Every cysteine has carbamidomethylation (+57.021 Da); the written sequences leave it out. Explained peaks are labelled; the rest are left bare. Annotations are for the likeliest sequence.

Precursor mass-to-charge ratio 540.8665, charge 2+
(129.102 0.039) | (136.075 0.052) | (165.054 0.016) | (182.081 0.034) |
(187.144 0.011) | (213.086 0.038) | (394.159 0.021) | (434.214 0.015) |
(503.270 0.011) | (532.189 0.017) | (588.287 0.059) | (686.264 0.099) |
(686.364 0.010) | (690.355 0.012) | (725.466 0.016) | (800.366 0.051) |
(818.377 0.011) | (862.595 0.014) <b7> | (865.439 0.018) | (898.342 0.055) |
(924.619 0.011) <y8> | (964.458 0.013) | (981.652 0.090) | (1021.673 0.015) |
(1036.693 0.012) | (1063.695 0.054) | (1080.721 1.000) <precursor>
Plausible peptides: {"RLLPLLRTV": "90%"}
PTMs: none
Monoisotopic mass: 1079.7179 Da
Precursor error: +0.5 ppm
Intensity explained: 57%
Source protein: Ephrin-A4 (EFNA4, P52798)
Location: 2-10
Observed mass: 1079.718 Da
Order taken from the database: L2-R7, T8-V9

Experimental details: Sample conditions: organism: Homo sapiens infected with Mycobacterium bovis BCG; strain: THP-1; material: macrophage-like cells (PMA-differentiated); treatment: infection with BCG-GFP; extract: HLA class I-bound peptides (W6/32 immunoprecipitation); fraction: pooled odd HPLC fractions. Enzyme field: none; sample not digested. Instrument for these spectra: Orbitrap Fusion Lumos.